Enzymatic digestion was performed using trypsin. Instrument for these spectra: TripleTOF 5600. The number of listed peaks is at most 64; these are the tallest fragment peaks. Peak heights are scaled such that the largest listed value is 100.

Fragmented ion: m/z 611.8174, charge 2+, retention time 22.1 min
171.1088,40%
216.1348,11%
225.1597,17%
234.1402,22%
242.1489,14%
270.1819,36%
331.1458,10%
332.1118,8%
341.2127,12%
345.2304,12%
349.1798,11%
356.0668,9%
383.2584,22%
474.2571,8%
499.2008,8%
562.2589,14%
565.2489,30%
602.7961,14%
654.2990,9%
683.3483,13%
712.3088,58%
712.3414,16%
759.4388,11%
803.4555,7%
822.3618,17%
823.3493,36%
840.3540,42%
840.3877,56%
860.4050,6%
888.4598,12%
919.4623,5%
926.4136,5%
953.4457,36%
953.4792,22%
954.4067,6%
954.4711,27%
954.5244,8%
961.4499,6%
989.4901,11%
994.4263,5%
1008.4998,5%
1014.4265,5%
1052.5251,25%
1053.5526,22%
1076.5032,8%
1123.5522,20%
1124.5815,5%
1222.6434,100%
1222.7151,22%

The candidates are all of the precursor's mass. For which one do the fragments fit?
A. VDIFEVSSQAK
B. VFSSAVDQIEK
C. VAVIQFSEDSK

C

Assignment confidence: near certain
Peaks accounted for: 234.14 y2; 565.25 y5; 712.31 y6; 840.39 y7; 953.45 y8; 1052.53 y9; 1123.55 y10; 171.11 b2; 270.18 b3; 383.26 b4; 989.49 b9; 1076.50 b10; 216.13 y2-18; 822.36 y7-18; 823.35 y7-17; 242.15 internal IQ